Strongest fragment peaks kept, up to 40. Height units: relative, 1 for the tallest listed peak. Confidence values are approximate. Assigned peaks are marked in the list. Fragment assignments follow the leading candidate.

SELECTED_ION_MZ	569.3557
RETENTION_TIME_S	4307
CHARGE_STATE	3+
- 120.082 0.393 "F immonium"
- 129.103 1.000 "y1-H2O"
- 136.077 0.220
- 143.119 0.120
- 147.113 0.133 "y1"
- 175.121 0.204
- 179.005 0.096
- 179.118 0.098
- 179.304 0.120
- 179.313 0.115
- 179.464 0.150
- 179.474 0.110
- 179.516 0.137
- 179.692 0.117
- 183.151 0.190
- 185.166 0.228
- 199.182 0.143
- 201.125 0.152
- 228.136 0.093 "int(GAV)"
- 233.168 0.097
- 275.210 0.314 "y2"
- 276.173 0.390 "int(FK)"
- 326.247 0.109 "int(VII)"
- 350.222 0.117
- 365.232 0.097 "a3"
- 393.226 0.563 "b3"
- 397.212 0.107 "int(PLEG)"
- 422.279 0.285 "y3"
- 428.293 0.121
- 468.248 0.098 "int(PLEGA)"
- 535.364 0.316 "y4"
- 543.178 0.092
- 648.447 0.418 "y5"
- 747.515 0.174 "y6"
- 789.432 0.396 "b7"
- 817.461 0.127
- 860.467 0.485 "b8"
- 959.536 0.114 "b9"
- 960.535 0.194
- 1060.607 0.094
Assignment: (carb)-VLHPLEGAVVIIFKK - highly likely, 85%
PTMs: carbamylation on the N-terminus; Molecular formula: C82H136N20O19; Backbone bonds with an ion: 9 of 14; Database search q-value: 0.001; Order not fixed by the main ion series: V1-H3, P4-G7

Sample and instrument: Sample species: Homo sapiens. Sample conditions: strain: MDA-MB-231; material: conditioned medium (secretome); health: breast cancer; time: 48 h conditioning. Enzymatic digestion was performed using trypsin. Instrument of acquisition: Q Exactive HF.